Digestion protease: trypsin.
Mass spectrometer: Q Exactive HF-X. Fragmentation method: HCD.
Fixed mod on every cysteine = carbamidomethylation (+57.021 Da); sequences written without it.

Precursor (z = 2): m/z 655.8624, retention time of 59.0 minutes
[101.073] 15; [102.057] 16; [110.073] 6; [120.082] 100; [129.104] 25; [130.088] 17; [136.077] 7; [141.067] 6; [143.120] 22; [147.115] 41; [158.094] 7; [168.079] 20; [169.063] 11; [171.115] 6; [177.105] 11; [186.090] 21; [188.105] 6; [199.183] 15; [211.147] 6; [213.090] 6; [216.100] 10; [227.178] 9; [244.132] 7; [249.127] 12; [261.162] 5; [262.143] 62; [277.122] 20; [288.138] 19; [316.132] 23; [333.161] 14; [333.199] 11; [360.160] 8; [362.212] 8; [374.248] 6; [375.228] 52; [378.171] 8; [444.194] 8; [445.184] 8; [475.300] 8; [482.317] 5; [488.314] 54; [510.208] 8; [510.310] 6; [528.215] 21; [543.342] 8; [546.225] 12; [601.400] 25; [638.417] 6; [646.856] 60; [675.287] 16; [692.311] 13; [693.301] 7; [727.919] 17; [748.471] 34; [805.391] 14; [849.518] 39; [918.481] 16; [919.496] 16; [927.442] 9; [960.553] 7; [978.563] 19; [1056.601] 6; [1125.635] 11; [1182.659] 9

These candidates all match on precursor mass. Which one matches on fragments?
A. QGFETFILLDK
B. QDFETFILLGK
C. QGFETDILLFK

Best fit: A
The b and y ions that match come to 12 for A, 2 for B and 8 for C.

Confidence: 0.99
Assignments: 120.082 [imm(F)] | 262.143 [y2] | 646.856 [precursor-H2O 2+] | 488.314 [y4] | 375.228 [y3] | 147.115 [y1] | 849.518 [y7] | 748.471 [y6] | 129.104 [y1-H2O] | 601.400 [y5] | 316.132 [b3-NH3] | 186.090 [b2] | 277.122 [int(FE)] | 168.079 [b2-H2O] | 978.563 [y8] | 130.088 [y1-NH3] | 102.057 [imm(E)] | 918.481 [b8-H2O] | 101.073 [a1] | 199.183 [int(IL-CO)] | 805.391 [b7-H2O] | 333.161 [b3] | 692.311 [b6-H2O] | 249.127 [int(TF)] | 546.225 [b5-NH3] | 1125.635 [y9] | 169.063 [b2-NH3] | 227.178 [int(IL)] | 1182.659 [y10] | 444.194 [b4-H2O] | 362.212 [int(TFI)] | 360.160 [int(FET-H2O)] | 378.171 [int(FET)] | 475.300 [int(TFIL)] | 158.094 [a2] | 693.301 [b6-NH3] | 960.553 [y8-H2O] | 244.132 [y2-H2O] | 374.248 [int(FIL)] | 261.162 [int(FI)]